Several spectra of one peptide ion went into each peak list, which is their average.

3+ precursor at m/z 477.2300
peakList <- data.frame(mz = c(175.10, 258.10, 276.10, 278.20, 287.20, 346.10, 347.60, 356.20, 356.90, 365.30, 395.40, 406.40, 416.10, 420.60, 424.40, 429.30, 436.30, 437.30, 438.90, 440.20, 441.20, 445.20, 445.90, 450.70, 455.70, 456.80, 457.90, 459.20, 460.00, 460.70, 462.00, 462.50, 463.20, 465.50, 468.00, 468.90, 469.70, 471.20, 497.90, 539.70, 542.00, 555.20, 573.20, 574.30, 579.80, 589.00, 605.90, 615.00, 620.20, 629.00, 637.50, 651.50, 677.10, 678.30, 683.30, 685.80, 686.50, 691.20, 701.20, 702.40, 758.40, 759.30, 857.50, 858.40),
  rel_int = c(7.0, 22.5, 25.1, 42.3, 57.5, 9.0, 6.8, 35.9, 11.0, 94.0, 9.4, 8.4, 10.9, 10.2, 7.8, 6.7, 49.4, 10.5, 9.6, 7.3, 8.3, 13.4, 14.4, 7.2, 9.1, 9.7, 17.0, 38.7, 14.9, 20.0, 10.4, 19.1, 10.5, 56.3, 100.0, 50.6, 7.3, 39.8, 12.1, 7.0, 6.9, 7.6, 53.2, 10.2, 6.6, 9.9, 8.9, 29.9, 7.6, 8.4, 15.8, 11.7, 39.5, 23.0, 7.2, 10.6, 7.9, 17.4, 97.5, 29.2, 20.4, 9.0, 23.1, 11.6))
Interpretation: RPANFDGVHTC[Carbamidomethyl]R (very high, 99%)
Monoisotopic mass: 1428.6681 Da
Intensity explained: 40%
What each peak is:
175.10: y1+
287.20: y4++
365.30: y6++
429.30: b8++
436.30: y3+
437.30: y3+ isotope
471.20: precursor-H2O+++
497.90: b9++
555.20: y4-H2O+
573.20: y4+
574.30: y4+ isotope
579.80: y10-H2O++
589.00: y10++
637.50: y11++
683.30: b6-H2O+
701.20: b6+
758.40: b7+
759.30: b7+ isotope
857.50: b8+
858.40: b8+ isotope

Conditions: This one is from Schizosaccharomyces pombe. Fragmentation method: CID. Low-resolution MS/MS; allow 0.5 m/z on fragment masses.